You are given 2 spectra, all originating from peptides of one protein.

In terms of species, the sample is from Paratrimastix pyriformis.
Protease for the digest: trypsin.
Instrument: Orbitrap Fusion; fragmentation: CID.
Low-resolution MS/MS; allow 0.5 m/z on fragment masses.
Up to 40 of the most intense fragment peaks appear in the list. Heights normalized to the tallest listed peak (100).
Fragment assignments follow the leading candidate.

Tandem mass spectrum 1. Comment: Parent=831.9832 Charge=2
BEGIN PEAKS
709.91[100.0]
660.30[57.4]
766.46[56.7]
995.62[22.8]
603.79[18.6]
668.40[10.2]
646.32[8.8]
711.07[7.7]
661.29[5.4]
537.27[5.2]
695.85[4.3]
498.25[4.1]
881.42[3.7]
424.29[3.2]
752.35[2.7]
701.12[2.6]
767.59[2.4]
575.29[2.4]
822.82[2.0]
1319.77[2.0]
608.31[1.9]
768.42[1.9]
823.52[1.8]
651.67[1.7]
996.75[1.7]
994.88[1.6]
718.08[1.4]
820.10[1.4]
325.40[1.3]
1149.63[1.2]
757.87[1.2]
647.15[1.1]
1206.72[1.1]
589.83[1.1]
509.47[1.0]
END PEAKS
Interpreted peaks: [(668.40, "y7+"), (537.27, "b3+"), (608.31, "b4+"), (881.42, "b6+"), (995.62, "b7+"), (498.25, "b7++"), (1149.63, "b9+"), (575.29, "b9++"), (603.79, "b10++"), (1319.77, "b11+"), (660.30, "b11++"), (709.91, "b12++"), (766.46, "b13++"), (822.82, "p-H2O++"), (996.75, "b7+ iso1")]
Leading candidate: [+229.1629]-VAHAC[+57.0215]LNPGGIVIL
Assignment confidence: confident
Lower-ranked matches: none

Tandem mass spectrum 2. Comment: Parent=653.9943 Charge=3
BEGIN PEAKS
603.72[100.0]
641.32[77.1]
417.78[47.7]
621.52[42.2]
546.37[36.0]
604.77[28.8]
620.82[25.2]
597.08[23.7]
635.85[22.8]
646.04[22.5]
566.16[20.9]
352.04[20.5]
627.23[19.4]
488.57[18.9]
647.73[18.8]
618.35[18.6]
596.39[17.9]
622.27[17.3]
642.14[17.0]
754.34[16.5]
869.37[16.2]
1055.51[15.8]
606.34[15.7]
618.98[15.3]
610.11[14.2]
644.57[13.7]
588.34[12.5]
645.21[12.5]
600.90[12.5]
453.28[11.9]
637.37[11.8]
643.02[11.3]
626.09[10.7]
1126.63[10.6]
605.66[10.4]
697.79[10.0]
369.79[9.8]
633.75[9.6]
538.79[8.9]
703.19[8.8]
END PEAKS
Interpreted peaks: [(641.32, "y6+"), (754.34, "y7+"), (869.37, "y8+"), (1055.51, "y10+"), (1126.63, "y11+"), (697.79, "y13++"), (566.16, "b3+"), (703.19, "b4+"), (352.04, "b4++"), (417.78, "b5++"), (453.28, "b6++"), (546.37, "b8++"), (603.72, "b9++"), (642.14, "y6+ iso1")]
Leading candidate: [+229.1629]-QAHHMAADDIPASNPR
Assignment confidence: confident
Lower-ranked matches: none

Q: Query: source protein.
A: Uncharacterized protein (PAPYR_5081, A0ABQ8UQP4).

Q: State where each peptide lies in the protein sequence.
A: QAHHMAADDIPASNPR (93-108), VAHACLNPGGIVIL (142-155).

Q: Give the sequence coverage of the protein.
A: 13% (30 of 235 residues).